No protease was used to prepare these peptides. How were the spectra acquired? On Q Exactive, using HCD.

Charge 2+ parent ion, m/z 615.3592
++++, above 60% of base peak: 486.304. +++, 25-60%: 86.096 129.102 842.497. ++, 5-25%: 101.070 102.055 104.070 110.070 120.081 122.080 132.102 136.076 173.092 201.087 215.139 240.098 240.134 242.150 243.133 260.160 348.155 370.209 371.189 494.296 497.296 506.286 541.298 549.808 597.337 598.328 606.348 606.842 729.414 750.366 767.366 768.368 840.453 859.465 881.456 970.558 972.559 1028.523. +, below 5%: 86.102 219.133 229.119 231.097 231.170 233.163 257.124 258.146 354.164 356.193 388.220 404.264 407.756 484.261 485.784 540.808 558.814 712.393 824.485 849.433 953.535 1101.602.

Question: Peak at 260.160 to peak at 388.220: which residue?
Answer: Observed difference: 128.060. Matching residue: glutamine (Q). Residue mass: 128.059.

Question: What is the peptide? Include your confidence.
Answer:
1) KEKETLIQQL (confidence 99%)

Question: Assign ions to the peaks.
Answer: 86.10 -> immonium L/I; 101.07 -> immonium Q; 102.06 -> immonium E; 132.10 -> y1; 215.14 -> internal-TL; 231.10 -> internal-ET; 240.13 -> b2-H2O; 242.15 -> y2-H2O; 243.13 -> y2-NH3; 257.12 -> internal-QQ; 258.15 -> b2; 260.16 -> y2; 370.21 -> y3-H2O; 371.19 -> y3-NH3; 388.22 -> y3; 485.78 -> b8 2+; 540.81 -> b9-H2O 2+; 541.30 -> b9-NH3 2+; 549.81 -> b9 2+; 598.33 -> b5-H2O; 606.35 -> prec-H2O 2+; 606.84 -> prec-NH3 2+; 712.39 -> b6-NH3; 729.41 -> b6; 824.49 -> b7-H2O; 842.50 -> b7; 953.54 -> b8-NH3; 970.56 -> b8; 972.56 -> y8; 1101.60 -> y9

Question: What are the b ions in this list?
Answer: b2, b6, b7, b8 and b9.

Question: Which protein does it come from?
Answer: Kinesin-like protein KIF20B (KIF20B, Q96Q89), residues 1115 to 1124.